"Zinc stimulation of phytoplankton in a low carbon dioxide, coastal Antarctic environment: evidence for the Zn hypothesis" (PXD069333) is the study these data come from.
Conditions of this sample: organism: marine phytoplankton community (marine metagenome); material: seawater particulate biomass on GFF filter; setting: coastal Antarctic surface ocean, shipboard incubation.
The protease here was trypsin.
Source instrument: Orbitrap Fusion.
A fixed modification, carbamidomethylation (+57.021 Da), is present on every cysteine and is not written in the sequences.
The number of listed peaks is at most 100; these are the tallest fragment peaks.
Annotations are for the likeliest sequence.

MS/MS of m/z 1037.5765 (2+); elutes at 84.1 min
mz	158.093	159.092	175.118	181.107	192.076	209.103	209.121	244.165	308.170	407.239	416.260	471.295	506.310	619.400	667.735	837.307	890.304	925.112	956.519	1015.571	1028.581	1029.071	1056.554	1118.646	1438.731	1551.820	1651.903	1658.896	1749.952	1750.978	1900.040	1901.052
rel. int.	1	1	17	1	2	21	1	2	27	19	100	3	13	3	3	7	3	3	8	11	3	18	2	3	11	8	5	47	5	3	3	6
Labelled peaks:
- y1, 175.118
- y4, 416.260
- b2, 209.103
- b3, 308.170
- b4, 407.239
- b5, 506.310
- b16, 1658.896
- b19, 1900.040
- y1-17, 158.093
- y14-17, 1438.731
- y15-17, 1551.820
- y17-17, 1749.952
- a2, 181.107
- parent-18^2, 1028.581
- parent-17^2, 1029.071
- b19+i, 1901.052
Proposed peptide: AHVVVIAATNRPNSIDGALR - 90%
Monoisotopic mass: 2073.1443 Da | Precursor error: -2.8 ppm | Explained intensity: 84% | Bonds covered: 6 of 19 | Order taken from the database: A1-H2, I6-D16, G17-L19